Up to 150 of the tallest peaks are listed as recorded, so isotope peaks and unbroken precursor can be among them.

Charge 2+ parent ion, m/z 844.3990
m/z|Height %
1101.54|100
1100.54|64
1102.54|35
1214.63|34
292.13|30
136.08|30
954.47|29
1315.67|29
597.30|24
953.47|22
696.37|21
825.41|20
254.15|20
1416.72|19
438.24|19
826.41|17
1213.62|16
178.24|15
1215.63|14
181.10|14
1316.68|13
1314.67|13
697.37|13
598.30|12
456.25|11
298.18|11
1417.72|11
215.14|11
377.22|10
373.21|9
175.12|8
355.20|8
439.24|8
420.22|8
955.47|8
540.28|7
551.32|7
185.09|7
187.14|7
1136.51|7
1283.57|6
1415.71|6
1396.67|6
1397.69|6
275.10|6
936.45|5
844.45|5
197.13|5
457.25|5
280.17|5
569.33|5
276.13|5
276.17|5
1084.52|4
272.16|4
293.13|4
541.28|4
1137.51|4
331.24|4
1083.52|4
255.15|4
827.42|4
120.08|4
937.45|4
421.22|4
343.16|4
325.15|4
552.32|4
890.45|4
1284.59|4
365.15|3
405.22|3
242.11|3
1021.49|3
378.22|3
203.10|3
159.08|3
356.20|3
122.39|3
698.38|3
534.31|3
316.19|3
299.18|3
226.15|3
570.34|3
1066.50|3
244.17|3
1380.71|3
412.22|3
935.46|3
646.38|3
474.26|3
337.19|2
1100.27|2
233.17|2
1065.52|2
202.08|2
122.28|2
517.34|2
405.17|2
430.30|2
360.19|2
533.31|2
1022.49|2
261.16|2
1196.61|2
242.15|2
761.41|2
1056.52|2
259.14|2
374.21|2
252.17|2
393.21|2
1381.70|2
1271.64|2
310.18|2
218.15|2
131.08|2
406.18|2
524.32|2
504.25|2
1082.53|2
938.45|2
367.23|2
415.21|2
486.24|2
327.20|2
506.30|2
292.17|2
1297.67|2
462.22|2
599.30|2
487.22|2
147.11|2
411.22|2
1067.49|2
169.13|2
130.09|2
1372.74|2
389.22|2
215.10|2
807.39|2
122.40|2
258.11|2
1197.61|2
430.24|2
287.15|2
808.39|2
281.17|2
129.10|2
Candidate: YQLFDMEDESVLAK
Probability correct: 0.90
Alternative assignments: -
Chemical formula: C75H114N16O26S; Calculated mass: 1686.7811 Da; Error: +1.4 ppm; Observed mass: 1686.783 Da; Residues the ladder does not order: Y1-Q2
Explained peaks:
120.08: F immonium
129.10: y1-H2O+
130.09: y1-NH3+
136.08: Y immonium
147.11: y1+
218.15: y2+
275.10: b2-NH3+
292.13: b2+
293.13: b2+ iso1
331.24: y3+
377.22: a3+
378.22: a3+ iso1
405.22: b3+
430.30: y4+
517.34: y5+
646.38: y6+
761.41: y7+
890.45: y8+
1021.49: y9+
1022.49: y9+ iso1
1136.51: y10+
1137.51: y10+ iso1
1283.57: y11+
1396.67: y12+
Likely also present: GTITTIFQEVGYTTR, charge 2, m/z 843.94; its peaks: b2+ 159.08, y1+ 175.12, b3+ 272.16, y2+ 276.17, b4+ 373.21, b5+ 474.26, y4+ 540.28, y5+ 597.30, y6+ 696.37, y7+ 825.41, y8+ 953.47, y9+ 1100.54, y10+ 1213.62, y11+ 1314.67

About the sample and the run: The analysed material came from Moorella thermoacetica ATCC 39073. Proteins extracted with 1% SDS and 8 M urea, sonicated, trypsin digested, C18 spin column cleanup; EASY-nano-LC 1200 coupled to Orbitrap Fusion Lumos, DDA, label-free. Experimental condition: strain: ATCC 39073. Digestion was done with trypsin. The fragmentation method was HCD, and the measurements were made on Orbitrap Fusion Lumos.